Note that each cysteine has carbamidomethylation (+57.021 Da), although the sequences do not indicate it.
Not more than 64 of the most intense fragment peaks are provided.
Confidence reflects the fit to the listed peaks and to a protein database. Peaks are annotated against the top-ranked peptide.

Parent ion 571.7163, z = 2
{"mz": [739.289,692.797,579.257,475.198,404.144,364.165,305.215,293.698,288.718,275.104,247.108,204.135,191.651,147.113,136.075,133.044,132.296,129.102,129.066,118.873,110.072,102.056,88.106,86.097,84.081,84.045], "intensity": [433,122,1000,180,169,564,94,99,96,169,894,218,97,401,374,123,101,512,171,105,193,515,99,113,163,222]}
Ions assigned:
  147.113 y1 +K
  204.135 y2 +G
  364.165 y3 +C
  579.257 y5 +SQ
  739.289 y6 +C
  275.104 b2 +(-17.03)-QY
  404.144 b3 +E
  129.102 y1-H2O
  475.198 y4-NH3
  84.045 a1
  247.108 a2
  84.081 immonium K-NH3
  102.056 immonium E
  133.044 immonium C(cam)
  136.075 immonium Y
Leading candidate: (-17.03)-QYECSQCGK
P(correct): 99%
Modifications: cyclisation to pyroglutamate on the N-terminus; Matched intensity: 82%; From protein: Zinc finger protein 239 (ZNF239, Q16600); Residues: 206-214; Taxon: Homo sapiens; Observed mass: 1141.418 Da; Residues the ladder does not order: Q1-Y2, S5-Q6

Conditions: Origin (species): Homo sapiens. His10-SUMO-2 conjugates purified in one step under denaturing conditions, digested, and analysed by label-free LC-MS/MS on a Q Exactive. Experimental condition: strain: U2OS; extract: His10-SUMO-2 conjugate purification (denaturing). Protease used: trypsin. The fragments were produced by HCD.